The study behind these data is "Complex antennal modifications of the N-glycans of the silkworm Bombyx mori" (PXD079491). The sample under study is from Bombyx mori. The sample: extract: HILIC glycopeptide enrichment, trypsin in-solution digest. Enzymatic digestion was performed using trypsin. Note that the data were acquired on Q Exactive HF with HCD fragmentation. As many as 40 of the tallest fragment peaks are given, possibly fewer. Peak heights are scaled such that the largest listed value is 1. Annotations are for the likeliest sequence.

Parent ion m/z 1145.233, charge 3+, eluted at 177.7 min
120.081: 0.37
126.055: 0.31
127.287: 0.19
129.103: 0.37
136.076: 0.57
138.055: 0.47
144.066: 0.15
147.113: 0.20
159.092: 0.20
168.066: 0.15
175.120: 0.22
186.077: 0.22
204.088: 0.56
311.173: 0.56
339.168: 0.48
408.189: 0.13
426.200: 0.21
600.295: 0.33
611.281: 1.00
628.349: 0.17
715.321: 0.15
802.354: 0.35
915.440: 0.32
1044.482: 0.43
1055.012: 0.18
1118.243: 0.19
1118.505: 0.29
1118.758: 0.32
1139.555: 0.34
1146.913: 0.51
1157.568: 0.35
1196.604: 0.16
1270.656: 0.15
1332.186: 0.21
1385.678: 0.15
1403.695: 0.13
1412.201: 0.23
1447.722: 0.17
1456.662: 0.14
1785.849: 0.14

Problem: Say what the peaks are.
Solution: 611.281 (b6); 311.173 (a3); 339.168 (b3); 1044.482 (y9); 129.103 (y1-H2O); 802.354 (y7); 1157.568 (y10); 1139.555 (precursor-NH3+++); 600.295 (y5); 915.440 (y8); 1412.201 (y26++); 426.200 (b4); 1332.186 (y25++); 147.113 (y1); 1055.012 (y19++); 1447.722 (y27++); 1196.604 (y22++); 1270.656 (y11); 1385.678 (y12); 715.321 (y6); 1785.849 (y16); 408.189 (b4-H2O); 1403.695 (y26-NH3++)

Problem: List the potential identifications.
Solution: {"(pyro)-QNISNAC(cam)GTIALVHSVANNTDIIELSDGHMQK": 0.99}

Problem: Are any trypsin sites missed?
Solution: The peptide contains none.